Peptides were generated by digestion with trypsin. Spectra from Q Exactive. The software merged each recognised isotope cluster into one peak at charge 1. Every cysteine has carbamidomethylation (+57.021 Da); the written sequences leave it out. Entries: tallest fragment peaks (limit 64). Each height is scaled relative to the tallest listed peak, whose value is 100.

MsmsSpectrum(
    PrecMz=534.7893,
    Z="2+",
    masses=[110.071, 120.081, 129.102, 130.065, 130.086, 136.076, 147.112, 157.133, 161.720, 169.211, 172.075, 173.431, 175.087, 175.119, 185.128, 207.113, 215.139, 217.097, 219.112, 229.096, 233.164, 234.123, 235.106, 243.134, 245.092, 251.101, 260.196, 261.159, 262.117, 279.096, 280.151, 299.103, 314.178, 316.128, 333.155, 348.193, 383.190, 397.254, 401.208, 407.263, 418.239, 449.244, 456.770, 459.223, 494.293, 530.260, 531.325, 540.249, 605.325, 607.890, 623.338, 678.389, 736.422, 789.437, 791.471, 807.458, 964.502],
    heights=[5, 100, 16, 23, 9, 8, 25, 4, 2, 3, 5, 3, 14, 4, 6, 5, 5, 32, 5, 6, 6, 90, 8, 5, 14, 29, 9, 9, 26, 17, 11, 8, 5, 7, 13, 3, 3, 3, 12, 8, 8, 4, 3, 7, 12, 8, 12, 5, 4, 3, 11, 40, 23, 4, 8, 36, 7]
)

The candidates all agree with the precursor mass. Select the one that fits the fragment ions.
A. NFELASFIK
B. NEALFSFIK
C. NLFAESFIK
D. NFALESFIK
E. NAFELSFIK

Chosen: D (NFALESFIK). Match counts for b and y ions: 6 for A, 4 for B, 5 for C, 9 for D and 6 for E.

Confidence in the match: 99%
Peak assignments: y1 147.112, y2 260.196, y3 407.263, y4 494.293, y5 623.338, y6 736.422, y7 807.458, b2 262.117, b3 333.155, y1-H2O 129.102, y1-NH3 130.086, y5-H2O 605.325, b2-NH3 245.092, b3-NH3 316.128, a2 234.123, internal-AL-CO 157.133, internal-AL 185.128, internal-SF-CO 207.113, internal-LE-CO 215.139, internal-SF-H2O 217.097, internal-FA 219.112, internal-FI-CO 233.164, internal-SF 235.106, internal-LE 243.134, internal-FI 261.159, internal-SFI 348.193, immonium F 120.081